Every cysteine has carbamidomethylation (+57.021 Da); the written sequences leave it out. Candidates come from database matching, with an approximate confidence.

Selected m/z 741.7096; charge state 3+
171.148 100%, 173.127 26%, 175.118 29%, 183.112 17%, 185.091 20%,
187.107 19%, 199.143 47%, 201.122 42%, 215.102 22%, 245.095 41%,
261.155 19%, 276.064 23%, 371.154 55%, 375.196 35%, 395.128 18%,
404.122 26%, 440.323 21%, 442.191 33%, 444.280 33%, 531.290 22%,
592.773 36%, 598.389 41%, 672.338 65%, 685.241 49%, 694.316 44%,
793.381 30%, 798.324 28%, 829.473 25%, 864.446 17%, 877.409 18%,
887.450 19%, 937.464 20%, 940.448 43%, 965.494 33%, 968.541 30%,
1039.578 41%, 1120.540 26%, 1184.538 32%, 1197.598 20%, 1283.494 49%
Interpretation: KVVISAPSADAPM(ox)FVM(diox)GVNNK (80%); or KVVISAPSADAP(ox)MFVM(diox)GVNNK (10%)
Fragment ions, assuming the first: 261.155 = y2, 375.196 = y3, 531.290 = y5, 694.316 = y6, 793.381 = y7, 940.448 = y8, 1184.538 = y10, 592.773 = y10^2, 440.323 = b4, 598.389 = b6, 968.541 = b10, 1039.578 = b11, 1120.540 = y10-64, 371.154 = int PSAD, 442.191 = int PSADA

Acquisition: Protease for the digest: trypsin. Tandem mass spectra were obtained on Q Exactive.